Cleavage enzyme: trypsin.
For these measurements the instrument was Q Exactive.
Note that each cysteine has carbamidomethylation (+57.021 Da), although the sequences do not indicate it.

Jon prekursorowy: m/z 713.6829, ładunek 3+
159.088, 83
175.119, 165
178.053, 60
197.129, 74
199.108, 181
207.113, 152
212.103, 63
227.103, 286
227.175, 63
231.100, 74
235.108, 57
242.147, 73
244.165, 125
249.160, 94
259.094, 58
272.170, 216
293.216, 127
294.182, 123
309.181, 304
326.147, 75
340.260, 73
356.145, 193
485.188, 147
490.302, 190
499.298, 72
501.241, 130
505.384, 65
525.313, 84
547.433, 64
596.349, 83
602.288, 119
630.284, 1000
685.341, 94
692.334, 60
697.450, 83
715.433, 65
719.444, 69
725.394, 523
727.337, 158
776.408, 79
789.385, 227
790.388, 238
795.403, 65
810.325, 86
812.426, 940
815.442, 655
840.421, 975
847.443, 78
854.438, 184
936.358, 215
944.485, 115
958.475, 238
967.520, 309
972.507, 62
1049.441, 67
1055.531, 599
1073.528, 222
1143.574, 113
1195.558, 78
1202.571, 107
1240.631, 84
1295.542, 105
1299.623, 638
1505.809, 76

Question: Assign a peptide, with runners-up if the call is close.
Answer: RASGEEPLPEEEPNNPVFK - very high

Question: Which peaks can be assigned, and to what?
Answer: 197.13 y3++, 199.11 internal-EP-CO, 212.10 internal-PN, 227.10 internal-EP, 231.10 internal-EE-CO, 259.09 internal-EE, 294.18 y2+, 326.15 internal-PNN, 356.15 internal-EEP, 485.19 internal-PEEE, 490.30 y4+, 501.24 b5+, 602.29 a6+, 630.28 b6+, 727.34 b7+, 812.43 a8+, 815.44 y7+, 840.42 b8+, 944.49 y8+, 1073.53 y9+, 1195.56 b11+, 1202.57 y10+, 1299.62 y11+
Likely co-fragmented peptide: LGSTVLEPEAPGVR/2 at m/z 712.89, with 175.12 y1+, 499.30 y5+, 725.39 y7+, 854.44 y8+, 967.52 y9+